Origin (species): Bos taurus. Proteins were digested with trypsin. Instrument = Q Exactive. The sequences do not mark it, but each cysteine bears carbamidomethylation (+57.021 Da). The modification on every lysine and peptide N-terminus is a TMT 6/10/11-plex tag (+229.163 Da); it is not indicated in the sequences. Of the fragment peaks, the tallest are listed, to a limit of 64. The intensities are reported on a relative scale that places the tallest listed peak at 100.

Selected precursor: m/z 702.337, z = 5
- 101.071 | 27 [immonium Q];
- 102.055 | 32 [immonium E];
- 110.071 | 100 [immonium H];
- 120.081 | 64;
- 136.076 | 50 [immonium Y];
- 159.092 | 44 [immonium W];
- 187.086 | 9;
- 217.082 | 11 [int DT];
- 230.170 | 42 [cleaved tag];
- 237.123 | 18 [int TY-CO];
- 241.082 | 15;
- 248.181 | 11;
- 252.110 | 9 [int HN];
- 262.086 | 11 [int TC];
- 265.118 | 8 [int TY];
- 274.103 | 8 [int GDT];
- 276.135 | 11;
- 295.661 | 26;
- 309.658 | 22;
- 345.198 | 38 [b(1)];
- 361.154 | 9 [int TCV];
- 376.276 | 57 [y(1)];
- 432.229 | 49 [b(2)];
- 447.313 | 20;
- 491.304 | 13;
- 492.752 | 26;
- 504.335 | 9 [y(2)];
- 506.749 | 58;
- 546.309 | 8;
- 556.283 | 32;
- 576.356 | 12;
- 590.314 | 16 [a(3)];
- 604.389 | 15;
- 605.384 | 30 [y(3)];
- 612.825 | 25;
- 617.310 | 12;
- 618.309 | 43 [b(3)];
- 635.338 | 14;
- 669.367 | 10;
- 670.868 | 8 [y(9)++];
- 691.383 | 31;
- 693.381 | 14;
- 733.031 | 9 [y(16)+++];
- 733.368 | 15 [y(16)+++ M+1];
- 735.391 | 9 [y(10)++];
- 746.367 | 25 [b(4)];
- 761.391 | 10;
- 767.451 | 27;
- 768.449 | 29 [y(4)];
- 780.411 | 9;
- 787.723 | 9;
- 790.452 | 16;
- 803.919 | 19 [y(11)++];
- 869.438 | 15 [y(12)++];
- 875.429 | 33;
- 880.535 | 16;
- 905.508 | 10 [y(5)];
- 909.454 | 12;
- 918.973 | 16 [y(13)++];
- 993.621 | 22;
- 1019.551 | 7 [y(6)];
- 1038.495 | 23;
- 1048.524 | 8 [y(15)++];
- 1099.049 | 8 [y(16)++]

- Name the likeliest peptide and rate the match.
  N(+0.98)SWQEGDTYTCVVMHEALHNHYTQK (prob. 0.99)

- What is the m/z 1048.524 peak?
  You are looking at y(15)++ at m/z 1048.524, which corresponds to the last 15 residues (CVVMHEALHNHYTQK), charge 2+.

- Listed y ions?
  y1, y2, y3, y4, y5, y6, y9, y10, y11, y12, y13, y15 and y16.

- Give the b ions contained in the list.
  b1, b2, b3 and b4.

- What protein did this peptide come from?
  Ig-like domain-containing protein (A0A3Q1M3L6), residues 323 to 347; the same sequence is also encoded elsewhere (other genes: 2).